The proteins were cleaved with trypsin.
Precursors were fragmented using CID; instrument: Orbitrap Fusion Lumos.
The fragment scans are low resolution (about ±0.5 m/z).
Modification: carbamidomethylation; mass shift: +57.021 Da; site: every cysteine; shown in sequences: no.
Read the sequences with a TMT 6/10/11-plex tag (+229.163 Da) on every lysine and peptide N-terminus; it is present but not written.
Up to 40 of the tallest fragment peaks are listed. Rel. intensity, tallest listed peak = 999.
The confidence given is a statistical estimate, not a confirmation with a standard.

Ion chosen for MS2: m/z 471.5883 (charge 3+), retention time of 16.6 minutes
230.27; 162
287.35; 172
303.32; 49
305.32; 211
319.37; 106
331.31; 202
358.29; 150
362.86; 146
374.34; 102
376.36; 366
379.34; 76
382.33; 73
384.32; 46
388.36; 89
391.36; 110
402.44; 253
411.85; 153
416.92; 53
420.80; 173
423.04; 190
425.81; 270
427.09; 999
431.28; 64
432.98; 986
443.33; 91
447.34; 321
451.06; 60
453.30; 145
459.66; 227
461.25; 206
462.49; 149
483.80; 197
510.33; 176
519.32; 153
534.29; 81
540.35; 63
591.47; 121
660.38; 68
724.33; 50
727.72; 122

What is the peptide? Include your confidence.
GALS(ph)PSGSAK
P(correct): 98%

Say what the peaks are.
[(376.36, "y1"), (447.34, "y2"), (534.29, "y3"), (591.47, "y4"), (388.36, "y6^2"), (287.35, "b1"), (358.29, "b2"), (411.85, "b6^2"), (483.80, "b8^2"), (660.38, "y5-H2O"), (379.34, "y6-H2O^2"), (423.04, "y7-H3PO4^2"), (540.35, "b4-H3PO4"), (319.37, "b5-H3PO4^2"), (362.86, "b6-H3PO4^2"), (391.36, "b7-H3PO4^2"), (431.28, "b7-H2O^2"), (510.33, "b9-H2O^2"), (443.33, "a3"), (519.32, "b9^2 or y8-H2O^2")]

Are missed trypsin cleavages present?
No.

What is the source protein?
T-box transcription factor TBX2 (TBX2, Q13207), residues 673 to 682.

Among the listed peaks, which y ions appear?
y1, y2, y3, y4 and y6.